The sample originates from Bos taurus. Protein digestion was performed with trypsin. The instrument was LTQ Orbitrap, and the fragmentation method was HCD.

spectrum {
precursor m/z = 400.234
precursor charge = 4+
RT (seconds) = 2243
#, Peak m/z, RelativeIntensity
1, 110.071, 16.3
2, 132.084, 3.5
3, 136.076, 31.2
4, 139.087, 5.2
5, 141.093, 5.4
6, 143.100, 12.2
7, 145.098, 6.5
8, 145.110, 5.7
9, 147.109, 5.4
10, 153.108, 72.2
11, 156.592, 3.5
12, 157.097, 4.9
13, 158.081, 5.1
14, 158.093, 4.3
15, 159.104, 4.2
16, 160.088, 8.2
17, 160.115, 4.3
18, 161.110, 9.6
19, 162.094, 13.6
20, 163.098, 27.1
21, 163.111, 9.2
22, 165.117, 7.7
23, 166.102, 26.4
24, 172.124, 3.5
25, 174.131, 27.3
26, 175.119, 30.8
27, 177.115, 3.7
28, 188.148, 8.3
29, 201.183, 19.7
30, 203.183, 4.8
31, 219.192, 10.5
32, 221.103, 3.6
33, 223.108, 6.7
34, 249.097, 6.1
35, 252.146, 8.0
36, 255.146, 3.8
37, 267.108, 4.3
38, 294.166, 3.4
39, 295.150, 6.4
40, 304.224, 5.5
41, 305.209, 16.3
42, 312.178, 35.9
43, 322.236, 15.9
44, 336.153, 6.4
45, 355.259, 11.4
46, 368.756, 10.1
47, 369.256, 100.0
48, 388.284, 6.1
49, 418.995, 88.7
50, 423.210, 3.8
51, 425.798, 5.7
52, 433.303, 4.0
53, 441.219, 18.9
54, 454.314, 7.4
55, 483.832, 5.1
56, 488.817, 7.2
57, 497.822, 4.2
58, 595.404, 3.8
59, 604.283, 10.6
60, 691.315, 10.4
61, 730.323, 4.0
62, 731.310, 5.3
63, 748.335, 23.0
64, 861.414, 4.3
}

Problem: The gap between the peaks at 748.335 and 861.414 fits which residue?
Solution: Here the gap is 113.079, a match for leucine or isoleucine (L/I) with its residue mass of 113.084.

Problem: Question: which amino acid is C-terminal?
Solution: Arginine (R).

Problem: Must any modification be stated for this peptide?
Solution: Yes, the peptide carries an iTRAQ 8-plex tag on the N-terminus and an iTRAQ 8-plex tag on K1.

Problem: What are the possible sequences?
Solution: (itraq8)-K(itraq8)LGSYEHR
Confidence in the match: confident

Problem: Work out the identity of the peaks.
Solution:
immonium H 110.07
immonium Y 136.08
y2++ 156.59
y1-NH3 158.09
y1 175.12
y2-H2O 294.17
y2-NH3 295.15
y2 312.18
b1++ 369.26
y3-H2O 423.21
b2++ 425.80
y3 441.22
b3++ 454.31
y4 604.28
y5 691.32
y6-H2O 730.32
y6-NH3 731.31
y6 748.34
y7 861.41

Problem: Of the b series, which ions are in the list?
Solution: b1, b2 and b3.

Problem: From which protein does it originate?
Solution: Inter-alpha-trypsin inhibitor heavy chain H2 (Fragments) (ITIH2, P56651), residues 10 to 17.